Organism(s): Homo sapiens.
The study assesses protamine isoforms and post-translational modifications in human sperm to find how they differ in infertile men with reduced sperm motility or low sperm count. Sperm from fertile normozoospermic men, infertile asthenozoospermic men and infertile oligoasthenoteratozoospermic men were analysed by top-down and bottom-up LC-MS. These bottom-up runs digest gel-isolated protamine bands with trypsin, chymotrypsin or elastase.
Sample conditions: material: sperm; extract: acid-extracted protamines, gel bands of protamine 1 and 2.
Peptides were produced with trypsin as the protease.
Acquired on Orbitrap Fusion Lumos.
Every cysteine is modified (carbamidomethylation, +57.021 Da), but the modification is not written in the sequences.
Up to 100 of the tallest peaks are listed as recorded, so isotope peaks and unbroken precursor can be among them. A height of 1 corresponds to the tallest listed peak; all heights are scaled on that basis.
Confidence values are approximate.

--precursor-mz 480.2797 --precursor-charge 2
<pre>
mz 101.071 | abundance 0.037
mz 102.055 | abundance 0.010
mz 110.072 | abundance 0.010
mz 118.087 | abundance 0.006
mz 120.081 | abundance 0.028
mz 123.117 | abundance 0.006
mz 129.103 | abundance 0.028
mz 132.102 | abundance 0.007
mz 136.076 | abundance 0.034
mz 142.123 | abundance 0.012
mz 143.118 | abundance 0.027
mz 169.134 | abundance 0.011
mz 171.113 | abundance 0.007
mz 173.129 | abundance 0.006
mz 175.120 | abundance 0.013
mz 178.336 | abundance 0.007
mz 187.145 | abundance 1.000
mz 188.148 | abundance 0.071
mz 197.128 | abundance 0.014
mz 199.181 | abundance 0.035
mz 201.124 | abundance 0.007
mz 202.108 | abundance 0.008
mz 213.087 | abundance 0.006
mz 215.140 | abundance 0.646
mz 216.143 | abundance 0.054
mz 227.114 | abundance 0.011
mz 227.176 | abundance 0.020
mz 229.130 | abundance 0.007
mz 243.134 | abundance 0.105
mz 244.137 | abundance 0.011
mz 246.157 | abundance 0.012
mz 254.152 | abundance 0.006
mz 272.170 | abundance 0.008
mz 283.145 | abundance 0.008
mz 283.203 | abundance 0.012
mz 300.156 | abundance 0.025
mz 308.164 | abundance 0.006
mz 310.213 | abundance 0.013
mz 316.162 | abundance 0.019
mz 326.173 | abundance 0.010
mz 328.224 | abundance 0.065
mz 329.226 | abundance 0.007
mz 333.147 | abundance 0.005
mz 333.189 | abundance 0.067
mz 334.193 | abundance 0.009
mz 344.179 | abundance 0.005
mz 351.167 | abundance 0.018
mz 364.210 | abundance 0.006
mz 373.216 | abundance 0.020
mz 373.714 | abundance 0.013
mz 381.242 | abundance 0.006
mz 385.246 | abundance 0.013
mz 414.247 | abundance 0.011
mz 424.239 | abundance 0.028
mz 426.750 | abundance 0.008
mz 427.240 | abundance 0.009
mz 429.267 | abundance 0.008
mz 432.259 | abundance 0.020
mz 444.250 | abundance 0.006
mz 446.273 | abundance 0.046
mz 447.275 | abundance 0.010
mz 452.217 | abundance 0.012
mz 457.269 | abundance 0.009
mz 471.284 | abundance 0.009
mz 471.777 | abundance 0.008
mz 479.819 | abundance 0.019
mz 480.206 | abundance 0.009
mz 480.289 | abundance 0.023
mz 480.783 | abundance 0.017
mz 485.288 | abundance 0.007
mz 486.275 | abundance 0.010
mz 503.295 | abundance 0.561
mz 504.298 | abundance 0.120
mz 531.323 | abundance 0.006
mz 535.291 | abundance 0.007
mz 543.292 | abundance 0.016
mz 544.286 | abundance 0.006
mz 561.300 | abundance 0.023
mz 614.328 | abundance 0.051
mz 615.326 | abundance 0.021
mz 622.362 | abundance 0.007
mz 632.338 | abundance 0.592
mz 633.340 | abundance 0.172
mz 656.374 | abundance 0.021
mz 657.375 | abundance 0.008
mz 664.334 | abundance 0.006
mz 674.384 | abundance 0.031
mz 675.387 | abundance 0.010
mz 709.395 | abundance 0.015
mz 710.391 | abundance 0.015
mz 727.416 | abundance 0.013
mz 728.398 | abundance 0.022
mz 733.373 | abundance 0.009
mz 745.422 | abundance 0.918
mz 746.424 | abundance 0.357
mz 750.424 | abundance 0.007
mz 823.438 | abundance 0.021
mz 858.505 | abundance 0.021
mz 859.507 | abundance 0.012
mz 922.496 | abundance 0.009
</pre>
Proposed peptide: TLLEGISRA [99%]
Elemental formula: C41H74N12O14 | Calculated monoisotopic mass: 958.5447 Da | Share of listed intensity explained: 88% | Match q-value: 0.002 | Source protein: Calcium-binding tyrosine phosphorylation-regulated protein (CABYR, O75952) | Location: 16-24 | Protein's organism: Homo sapiens | Cleavage: one end was not made by the enzyme
Ions assigned: 102.055 = imm. E, 143.118 = internal-GI-CO, 171.113 = internal-GI, 173.129 = internal-IS-CO, 187.145 = a(2), 188.148 = a(2) iso1, 197.128 = b(2)-H2O, 199.181 = internal-LL-CO, 201.124 = internal-IS, 215.140 = b(2), 216.143 = b(2) iso1, 227.176 = internal-LL, 229.130 = y(2)-NH3, 243.134 = internal-LE, 244.137 = internal-LE iso1, 246.157 = y(2), 300.156 = internal-LEG, 310.213 = b(3)-H2O, 316.162 = y(3)-NH3, 328.224 = b(3), 329.226 = b(3) iso1, 333.189 = y(3), 334.193 = y(3) iso1, 364.210 = y(7)-H2O²⁺, 373.216 = y(7)²⁺, 373.714 = y(7)²⁺ iso1, 414.247 = internal-GISR, 426.750 = b(8)-H2O²⁺, 427.240 = b(8)-NH3²⁺, 446.273 = y(4), 447.275 = y(4) iso1, 457.269 = b(4), 485.288 = y(5)-H2O, 503.295 = y(5), 504.298 = y(5) iso1, 614.328 = y(6)-H2O, 632.338 = y(6), 633.340 = y(6) iso1, 727.416 = y(7)-H2O, 728.398 = y(7)-NH3, 745.422 = y(7), 746.424 = y(7) iso1, 858.505 = y(8), 859.507 = y(8) iso1